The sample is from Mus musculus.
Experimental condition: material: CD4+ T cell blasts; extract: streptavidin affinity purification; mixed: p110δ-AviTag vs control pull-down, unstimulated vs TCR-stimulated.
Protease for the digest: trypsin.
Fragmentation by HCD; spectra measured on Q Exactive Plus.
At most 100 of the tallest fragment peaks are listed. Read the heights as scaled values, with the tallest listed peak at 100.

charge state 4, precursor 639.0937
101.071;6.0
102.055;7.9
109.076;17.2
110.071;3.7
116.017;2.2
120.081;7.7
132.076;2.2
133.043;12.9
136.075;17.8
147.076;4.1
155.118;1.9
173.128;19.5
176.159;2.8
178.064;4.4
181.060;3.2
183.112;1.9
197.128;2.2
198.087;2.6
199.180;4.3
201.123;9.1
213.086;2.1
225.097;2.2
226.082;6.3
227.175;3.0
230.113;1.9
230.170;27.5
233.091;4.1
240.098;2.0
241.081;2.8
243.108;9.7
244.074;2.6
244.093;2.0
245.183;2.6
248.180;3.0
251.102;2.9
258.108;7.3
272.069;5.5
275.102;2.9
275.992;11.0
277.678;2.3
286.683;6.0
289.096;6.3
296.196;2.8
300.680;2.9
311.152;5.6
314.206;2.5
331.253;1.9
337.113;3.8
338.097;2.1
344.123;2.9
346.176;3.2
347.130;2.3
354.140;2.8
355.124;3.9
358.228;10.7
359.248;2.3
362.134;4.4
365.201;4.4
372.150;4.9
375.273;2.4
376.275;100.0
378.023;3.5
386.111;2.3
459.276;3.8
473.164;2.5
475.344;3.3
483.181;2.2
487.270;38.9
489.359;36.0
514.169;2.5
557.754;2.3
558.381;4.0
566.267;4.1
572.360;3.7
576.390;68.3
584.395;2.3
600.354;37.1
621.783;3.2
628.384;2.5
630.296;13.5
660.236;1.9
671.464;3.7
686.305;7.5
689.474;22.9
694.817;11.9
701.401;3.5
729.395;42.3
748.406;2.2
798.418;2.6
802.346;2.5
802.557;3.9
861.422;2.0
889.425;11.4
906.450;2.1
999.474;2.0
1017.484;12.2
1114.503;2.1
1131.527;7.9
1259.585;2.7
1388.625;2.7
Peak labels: {"101.07": "imm Q", "102.06": "imm E", "133.04": "imm C(cam)", "136.08": "imm Y", "173.13": "internal SL-CO", "183.11": "internal SL-H2O", "199.18": "internal LL-CO", "201.12": "internal SL", "227.18": "internal LL", "230.11": "internal QE-CO", "230.17": "whole tag", "233.09": "internal YS-H2O", "240.10": "internal QE-H2O", "243.11": "internal QN", "245.18": "y2^2", "251.10": "internal YS", "258.11": "internal QE", "289.10": "internal C(cam)Q", "296.20": "internal SLL-H2O", "314.21": "internal SLL", "354.14": "internal NQE-H2O", "358.23": "b1", "359.25": "y1-NH3", "372.15": "internal NQE", "376.28": "y1", "459.28": "a2", "487.27": "b2", "489.36": "y2", "558.38": "y3-H2O", "572.36": "a3", "576.39": "y3", "600.35": "b3", "671.46": "y4-H2O", "689.47": "y4", "701.40": "a4", "729.40": "b4", "802.56": "y5", "889.43": "b5", "999.47": "b6-H2O", "1017.48": "b6", "1114.50": "b7-NH3", "1131.53": "b7", "1259.59": "b8", "1388.63": "b9"}
Candidate peptides: {"(tmt)-QEIEC(cam)QNQEYSLLLSIK(tmt)": 0.99}
Modifications: a TMT 6/10/11-plex tag on the N-terminus, carbamidomethylation on C5 and a TMT 6/10/11-plex tag on K17
Formula: C106[13C]8H187N25[15N]2O36S
Calculated monoisotopic mass: 2552.3562 Da
Explained intensity: 73%
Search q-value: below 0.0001
Source protein: Keratin, type I cytoskeletal 9 (KRT9, P35527)
Measured neutral mass: 2552.346 Da
Order taken from the database: Y10-L12